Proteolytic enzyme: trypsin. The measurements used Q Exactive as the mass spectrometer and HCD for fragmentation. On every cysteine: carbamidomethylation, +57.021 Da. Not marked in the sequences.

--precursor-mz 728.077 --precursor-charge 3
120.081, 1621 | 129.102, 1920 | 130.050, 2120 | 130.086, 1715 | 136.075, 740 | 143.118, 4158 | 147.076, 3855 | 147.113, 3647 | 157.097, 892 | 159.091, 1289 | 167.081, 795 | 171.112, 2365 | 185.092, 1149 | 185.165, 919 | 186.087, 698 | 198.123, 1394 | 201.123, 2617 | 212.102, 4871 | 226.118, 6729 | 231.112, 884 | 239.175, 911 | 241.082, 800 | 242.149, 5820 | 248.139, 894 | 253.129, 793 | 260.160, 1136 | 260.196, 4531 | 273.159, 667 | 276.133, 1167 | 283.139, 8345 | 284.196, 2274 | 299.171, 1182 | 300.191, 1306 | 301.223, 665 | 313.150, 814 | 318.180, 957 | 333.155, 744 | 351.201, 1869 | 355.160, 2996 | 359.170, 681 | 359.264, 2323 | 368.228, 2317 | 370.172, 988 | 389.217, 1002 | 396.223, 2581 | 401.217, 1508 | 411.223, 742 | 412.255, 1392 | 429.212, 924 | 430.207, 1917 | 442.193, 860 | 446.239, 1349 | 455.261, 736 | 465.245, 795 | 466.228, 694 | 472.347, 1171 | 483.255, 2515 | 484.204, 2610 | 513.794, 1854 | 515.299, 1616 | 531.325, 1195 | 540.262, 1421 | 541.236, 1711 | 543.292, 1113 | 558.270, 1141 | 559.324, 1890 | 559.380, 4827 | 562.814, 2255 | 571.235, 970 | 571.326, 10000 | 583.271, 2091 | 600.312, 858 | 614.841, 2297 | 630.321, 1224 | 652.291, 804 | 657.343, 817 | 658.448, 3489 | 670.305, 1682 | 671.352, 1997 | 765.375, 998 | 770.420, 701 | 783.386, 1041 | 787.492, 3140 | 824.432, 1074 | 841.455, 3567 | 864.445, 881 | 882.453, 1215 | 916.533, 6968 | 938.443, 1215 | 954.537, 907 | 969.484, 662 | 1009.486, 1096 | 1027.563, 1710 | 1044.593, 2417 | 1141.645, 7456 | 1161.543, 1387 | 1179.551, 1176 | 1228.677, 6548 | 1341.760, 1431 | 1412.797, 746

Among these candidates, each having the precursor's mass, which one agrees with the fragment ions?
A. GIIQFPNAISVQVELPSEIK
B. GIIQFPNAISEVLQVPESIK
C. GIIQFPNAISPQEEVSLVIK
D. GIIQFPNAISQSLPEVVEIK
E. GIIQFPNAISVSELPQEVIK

C: GIIQFPNAISPQEEVSLVIK.

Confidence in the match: 0.99
Peak labels:
147.11 y1
260.20 y2
359.26 y3
472.35 y4
559.38 y5
658.45 y6
787.49 y7
916.53 y8
1044.59 y9
1141.65 y10
571.33 y10 2+
1228.68 y11
614.84 y11 2+
1341.76 y12
1412.80 y13
171.11 b2
284.20 b3
412.26 b4
559.32 b5
770.42 b7
841.46 b8
954.54 b9
129.10 y1-H2O
130.09 y1-NH3
1027.56 y9-NH3
513.79 y9-H2O 2+
562.81 y10-NH3 2+
824.43 b8-NH3
143.12 a2
531.33 a5
157.10 int SP-CO
167.08 int SP-H2O
185.09 int SP
186.09 int NA
198.12 int PQ-CO
201.12 int IS
212.10 int PN
226.12 int PQ
242.15 int IQ
248.14 int QF-CO
276.13 int QF
283.14 int PNA
299.17 int NAI
300.19 int VSL
313.15 int SPQ
355.16 int PQE
359.17 int FPN
389.22 int IQF
396.22 int PNAI
430.21 int FPNA
442.19 int SPQE
483.26 int PNAIS
484.20 int PQEE
583.27 int PQEEV
670.31 int PQEEVS
120.08 imm(F)